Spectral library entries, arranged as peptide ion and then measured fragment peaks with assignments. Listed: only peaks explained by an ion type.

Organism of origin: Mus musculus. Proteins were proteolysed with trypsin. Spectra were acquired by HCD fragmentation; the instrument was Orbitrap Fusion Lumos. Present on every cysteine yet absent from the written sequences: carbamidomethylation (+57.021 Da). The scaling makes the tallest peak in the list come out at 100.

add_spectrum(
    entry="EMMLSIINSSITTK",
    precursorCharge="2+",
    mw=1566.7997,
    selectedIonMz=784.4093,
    Mz=[233.095,261.092,349.208,374.123,392.131,487.207,574.240,636.357,687.329,750.403,863.487,976.578,1063.603,1176.688,1307.728],
    ab=[13,32,14,24,25,7,12,9,9,32,62,41,100,40,19],
    annotation=["a2+","b2+","y3+","b3-H2O+","b3+","b4-H2O+","b5-H2O+","y6+","b6-H2O+","y7+","y8+","y9+","y10+","y11+","y12+"]
)
Reliability: 99%

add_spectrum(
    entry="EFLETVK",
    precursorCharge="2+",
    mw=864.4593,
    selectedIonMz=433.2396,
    Mz=[120.081,129.102,130.087,147.113,173.128,201.123,215.139,243.135,246.182,249.124,259.108,286.176,295.182,347.230,372.192,458.263,476.273,571.347,589.358,736.430],
    ab=[32,14,15,40,9,6,8,17,19,39,10,9,17,65,14,50,99,8,100,10],
    annotation=["imm(F)","y1-H2O+","y1-NH3+","y1+","int TV-CO","int TV","int LE-CO","int LE","y2+","a2+","b2-H2O+","y5-H2O++","y5++","y3+","b3-H2O+","y4-H2O+","y4+","y5-H2O+","y5+","y6+"]
)
Reliability: 99%

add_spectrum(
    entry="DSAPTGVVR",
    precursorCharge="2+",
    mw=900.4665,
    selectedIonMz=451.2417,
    Mz=[175.072,175.119,185.056,203.066,256.094,305.689,314.694,350.211,430.279,531.326,610.368,611.350,628.380,699.420],
    ab=[8,25,32,11,19,3,64,5,22,27,4,3,100,15],
    annotation=["a2+","y1+","b2-H2O+","b2+","b3-H2O+","y6-H2O++","y6++","y7++","y4+","y5+","y6-H2O+","y6-NH3+","y6+","y7+"]
)
Reliability: 99%